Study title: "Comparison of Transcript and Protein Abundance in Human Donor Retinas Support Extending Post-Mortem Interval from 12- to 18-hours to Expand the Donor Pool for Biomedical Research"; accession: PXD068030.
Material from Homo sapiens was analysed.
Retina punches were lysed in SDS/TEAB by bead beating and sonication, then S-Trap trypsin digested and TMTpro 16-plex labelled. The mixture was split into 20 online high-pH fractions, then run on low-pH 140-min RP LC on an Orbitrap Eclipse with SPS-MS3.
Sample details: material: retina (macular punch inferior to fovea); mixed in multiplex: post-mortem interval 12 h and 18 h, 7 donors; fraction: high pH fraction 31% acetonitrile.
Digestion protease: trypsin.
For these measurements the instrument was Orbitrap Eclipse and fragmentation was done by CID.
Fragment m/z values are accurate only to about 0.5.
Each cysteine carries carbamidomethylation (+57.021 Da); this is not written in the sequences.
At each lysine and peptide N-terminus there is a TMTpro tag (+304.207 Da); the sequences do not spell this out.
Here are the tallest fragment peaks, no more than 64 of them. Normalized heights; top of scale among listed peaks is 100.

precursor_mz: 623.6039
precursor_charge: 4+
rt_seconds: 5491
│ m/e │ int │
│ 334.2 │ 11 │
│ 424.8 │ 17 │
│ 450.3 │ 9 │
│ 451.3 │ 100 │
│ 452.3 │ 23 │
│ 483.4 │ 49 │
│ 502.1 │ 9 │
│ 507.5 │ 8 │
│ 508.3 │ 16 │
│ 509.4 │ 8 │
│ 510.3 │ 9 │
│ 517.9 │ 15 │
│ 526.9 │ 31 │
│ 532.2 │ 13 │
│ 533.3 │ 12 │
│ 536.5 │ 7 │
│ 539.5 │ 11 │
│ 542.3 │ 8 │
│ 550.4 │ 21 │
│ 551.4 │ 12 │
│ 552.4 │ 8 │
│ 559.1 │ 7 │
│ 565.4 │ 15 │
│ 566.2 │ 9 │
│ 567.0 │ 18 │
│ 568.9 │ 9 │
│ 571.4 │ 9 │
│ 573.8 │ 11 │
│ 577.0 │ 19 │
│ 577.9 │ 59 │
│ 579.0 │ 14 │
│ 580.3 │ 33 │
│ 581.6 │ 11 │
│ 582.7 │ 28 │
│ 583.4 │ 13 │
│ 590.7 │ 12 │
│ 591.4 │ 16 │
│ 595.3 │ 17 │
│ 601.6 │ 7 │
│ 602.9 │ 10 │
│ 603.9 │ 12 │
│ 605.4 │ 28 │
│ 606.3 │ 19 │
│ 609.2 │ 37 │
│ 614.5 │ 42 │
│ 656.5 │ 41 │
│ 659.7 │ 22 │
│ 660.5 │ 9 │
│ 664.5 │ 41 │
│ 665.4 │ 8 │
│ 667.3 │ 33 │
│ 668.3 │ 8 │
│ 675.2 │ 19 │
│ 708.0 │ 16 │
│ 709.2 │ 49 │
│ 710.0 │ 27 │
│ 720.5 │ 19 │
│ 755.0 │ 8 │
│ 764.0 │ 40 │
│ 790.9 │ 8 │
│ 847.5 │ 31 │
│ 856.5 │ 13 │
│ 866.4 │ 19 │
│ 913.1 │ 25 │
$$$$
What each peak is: 451.3 [y1 +K] | 580.3 [y2 +E] | 667.3 [y3 +S] | 656.5 [y9^2] | 720.5 [y10^2 +Q] | 764.0 [y11^2 +S] | 565.4 [b2 +FL] | 866.4 [b5 +ATE] | 664.5 [b9^2] | 708.0 [b10^2 +S] | 856.5 [b13^2 +PSL] | 913.1 [b14^2 +I] | 847.5 [b13-H2O^2] | 668.3 [y3 iso1]
Peptide call: FLATEVSQFSPSLISEK (prob. 0.99)
Chemical formula: C102[13C]14H185N21[15N]4O34; Calculated mass: 2490.3867 Da; Mass error: -0.1 ppm; Matched intensity: 34%; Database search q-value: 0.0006; Precursor neutral mass: 2490.386 Da; Residues whose order the peaks leave open: F1-L2, A3-E5, P11-L13